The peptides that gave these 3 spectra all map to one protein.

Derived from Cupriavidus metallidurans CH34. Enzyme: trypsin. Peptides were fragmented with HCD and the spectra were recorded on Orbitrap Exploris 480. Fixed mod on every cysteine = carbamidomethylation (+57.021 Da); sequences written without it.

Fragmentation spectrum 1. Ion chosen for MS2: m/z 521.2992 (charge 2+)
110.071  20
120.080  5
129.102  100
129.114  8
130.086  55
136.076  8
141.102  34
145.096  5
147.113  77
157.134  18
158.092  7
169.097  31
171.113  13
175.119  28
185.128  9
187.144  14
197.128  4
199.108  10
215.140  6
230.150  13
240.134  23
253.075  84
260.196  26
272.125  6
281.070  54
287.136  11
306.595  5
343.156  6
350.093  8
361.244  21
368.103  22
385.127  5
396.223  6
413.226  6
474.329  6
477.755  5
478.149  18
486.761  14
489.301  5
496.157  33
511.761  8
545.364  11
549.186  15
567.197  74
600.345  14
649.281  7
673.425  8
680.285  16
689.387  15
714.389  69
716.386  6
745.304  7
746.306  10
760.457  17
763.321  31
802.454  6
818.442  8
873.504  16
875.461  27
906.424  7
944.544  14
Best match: PAAIAEAGTIK
Confidence: 99%
Other possibilities: none found
Ion assignments: y1-H2O (129.102), y1 (147.113), y1-NH3 (130.086), a2 (141.102), b2 (169.097), y2 (260.196), b3 (240.134), y3 (361.244), y9 (873.504), y7 (689.387), y10 (944.544), AEA internal (272.125), y5 (489.301)

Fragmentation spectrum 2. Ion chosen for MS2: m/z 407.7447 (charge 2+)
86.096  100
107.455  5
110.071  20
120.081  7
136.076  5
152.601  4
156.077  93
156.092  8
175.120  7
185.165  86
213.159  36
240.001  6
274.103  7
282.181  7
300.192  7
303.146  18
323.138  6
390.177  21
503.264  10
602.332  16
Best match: LVVISFH
Confidence: 99%
Other possibilities: none found
Ion assignments: L/I immonium (86.096), y1 (156.077), a2 (185.165), b2 (213.159), y3 (390.177), H immonium (110.071), y2 (303.146), y5 (602.332), y4 (503.264), VIS-H2O internal (282.181), F immonium (120.081), VIS internal (300.192)

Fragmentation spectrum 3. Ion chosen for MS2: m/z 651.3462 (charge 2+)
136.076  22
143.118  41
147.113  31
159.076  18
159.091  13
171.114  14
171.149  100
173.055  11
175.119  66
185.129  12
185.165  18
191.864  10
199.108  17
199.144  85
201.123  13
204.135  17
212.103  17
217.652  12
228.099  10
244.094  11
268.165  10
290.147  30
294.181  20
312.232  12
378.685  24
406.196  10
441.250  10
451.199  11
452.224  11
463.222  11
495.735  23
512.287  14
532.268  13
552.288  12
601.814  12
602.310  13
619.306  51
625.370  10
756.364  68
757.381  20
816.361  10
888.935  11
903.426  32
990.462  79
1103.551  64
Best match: VVISFHSLEDR
Confidence: 99%
Other possibilities: none found
Ion assignments: a2 (171.149), b2 (199.144), y8 (990.462), y6 (756.364), y1 (175.119), y9 (1103.551), y5 (619.306), y7 (903.426), y2 (290.147), y6(2+) (378.685), y8(2+) (495.735), IS internal (201.123), y10(2+) isotope (602.310), y4 (532.268), b3 (312.232), y9(2+) (552.288), y10(2+) (601.814), y7(2+) (452.224)

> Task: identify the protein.
Ribosomal RNA small subunit methyltransferase H (rsmH, Q1LIL8).

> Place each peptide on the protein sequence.
PAAIAEAGTIK (65-75), LVVISFH (244-250), VVISFHSLEDR (245-255).

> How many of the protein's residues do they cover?
The covered part amounts to 23 of 325 residues (7%).